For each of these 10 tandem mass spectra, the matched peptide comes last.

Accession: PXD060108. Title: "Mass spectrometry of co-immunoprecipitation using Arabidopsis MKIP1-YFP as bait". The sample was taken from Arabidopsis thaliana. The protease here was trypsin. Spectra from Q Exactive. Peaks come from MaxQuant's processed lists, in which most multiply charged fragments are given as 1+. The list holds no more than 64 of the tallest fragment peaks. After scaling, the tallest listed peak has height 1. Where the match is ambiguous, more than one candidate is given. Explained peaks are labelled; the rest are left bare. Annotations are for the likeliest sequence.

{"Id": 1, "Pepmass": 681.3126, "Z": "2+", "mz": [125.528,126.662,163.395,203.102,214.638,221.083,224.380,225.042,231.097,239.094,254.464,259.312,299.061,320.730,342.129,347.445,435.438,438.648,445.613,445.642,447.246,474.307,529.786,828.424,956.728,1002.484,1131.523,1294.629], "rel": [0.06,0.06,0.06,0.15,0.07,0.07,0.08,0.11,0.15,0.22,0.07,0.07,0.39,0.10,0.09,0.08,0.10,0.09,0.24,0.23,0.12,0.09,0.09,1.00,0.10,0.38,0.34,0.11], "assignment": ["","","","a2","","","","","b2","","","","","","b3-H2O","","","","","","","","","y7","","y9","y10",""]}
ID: TEESSPEVNVDR (0.90)

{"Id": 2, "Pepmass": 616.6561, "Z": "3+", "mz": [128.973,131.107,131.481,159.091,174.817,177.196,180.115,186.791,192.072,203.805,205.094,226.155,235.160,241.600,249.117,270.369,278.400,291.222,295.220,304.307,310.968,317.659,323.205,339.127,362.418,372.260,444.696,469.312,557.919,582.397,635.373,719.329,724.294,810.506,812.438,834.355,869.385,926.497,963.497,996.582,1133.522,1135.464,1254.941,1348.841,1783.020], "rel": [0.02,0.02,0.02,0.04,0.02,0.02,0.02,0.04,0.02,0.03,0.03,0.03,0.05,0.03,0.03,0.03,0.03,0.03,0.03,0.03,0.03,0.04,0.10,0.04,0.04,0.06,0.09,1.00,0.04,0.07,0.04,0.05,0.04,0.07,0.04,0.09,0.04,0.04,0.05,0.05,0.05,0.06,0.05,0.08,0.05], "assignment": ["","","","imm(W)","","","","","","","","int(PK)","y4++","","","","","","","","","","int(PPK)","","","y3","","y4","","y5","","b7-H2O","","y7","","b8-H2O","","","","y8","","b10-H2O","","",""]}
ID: QTGSLYSDWDLLPPKK (0.90)

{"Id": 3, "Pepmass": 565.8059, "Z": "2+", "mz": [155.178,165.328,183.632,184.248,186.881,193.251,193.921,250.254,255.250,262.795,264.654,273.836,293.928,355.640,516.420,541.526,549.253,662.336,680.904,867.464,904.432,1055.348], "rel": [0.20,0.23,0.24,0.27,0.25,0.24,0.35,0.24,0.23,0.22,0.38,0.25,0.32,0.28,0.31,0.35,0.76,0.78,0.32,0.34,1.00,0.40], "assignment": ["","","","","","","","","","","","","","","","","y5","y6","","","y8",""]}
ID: LLNQLADESK (0.90)
Protein: Vacuolar sorting protein 39 (VPS39, Q8L5Y0); Position in protein: 563-572; Organism: Arabidopsis thaliana

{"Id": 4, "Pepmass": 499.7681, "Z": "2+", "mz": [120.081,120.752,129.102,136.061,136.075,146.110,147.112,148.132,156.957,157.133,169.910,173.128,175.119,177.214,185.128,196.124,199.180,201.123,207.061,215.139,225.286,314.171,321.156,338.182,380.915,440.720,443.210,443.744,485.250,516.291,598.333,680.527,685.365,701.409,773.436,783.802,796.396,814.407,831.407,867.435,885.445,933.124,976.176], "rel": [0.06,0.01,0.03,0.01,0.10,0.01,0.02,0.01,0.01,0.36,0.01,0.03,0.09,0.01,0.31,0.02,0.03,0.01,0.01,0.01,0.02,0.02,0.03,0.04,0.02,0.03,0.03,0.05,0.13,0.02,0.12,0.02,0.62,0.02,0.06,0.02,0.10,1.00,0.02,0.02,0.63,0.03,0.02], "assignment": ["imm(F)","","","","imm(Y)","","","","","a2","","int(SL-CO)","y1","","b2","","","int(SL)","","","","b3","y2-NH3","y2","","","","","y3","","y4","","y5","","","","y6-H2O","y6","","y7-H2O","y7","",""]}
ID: LAESLFYR (0.99)

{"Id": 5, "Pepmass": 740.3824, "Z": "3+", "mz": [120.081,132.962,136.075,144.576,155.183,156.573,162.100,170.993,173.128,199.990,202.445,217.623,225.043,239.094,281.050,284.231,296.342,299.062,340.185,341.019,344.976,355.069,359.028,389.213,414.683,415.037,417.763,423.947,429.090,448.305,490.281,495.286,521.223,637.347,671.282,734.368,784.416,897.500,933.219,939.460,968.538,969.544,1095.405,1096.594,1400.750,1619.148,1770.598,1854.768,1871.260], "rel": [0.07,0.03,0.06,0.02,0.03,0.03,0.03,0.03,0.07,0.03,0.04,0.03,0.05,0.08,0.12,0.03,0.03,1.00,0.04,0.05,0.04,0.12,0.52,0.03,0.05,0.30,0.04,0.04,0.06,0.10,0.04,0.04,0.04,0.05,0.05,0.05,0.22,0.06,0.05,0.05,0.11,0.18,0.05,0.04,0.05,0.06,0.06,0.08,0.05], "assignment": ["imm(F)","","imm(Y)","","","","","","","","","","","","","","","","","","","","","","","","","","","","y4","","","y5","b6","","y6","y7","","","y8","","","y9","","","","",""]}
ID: MGVYGYPIEIQALFFMALR (0.90)

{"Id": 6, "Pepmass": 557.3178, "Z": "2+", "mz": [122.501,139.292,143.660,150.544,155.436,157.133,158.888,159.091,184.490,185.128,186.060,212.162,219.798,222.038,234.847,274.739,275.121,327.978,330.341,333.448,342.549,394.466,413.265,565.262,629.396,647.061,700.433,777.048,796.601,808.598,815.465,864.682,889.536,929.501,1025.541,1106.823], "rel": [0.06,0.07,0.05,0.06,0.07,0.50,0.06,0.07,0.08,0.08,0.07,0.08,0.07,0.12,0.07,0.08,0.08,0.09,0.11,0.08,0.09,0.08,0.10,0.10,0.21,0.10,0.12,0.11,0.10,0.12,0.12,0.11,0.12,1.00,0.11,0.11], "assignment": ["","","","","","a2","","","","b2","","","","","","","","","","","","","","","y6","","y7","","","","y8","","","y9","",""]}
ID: AINDANALLAK (0.90)

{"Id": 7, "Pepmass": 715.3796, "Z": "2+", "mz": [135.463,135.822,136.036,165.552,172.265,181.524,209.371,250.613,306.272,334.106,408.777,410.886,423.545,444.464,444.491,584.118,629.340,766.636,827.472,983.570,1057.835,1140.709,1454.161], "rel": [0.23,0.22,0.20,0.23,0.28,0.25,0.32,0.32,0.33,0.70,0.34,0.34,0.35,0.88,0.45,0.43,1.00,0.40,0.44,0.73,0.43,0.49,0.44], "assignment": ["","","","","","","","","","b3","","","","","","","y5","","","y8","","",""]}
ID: DSMLLQLPHFTK (0.90)

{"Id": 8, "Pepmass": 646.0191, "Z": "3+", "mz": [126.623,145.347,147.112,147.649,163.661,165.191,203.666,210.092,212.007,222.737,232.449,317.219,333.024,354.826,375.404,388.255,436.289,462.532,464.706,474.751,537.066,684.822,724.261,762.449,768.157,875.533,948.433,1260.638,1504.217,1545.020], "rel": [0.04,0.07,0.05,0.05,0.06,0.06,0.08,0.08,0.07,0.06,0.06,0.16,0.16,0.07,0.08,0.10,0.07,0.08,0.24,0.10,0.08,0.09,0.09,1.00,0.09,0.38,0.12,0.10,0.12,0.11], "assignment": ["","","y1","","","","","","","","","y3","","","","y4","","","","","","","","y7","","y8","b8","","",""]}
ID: VNFTEEDLLINFLAAVK (0.90)

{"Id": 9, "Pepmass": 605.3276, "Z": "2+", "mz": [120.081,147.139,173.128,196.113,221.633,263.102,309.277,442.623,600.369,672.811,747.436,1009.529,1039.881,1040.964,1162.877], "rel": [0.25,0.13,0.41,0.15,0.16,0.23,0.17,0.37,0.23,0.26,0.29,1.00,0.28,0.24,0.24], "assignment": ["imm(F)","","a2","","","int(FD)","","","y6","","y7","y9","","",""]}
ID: SLFDFPVSGIK (0.90)

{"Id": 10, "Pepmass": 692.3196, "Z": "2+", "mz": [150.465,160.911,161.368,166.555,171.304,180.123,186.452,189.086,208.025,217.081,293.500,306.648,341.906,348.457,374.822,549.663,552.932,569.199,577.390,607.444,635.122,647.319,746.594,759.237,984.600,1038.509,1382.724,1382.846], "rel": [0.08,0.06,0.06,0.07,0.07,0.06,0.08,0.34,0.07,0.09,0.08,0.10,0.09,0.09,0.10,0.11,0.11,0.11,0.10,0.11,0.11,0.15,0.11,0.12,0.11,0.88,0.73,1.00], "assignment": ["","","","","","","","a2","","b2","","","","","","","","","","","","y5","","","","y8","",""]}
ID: SEEPFFLEEEK (0.90)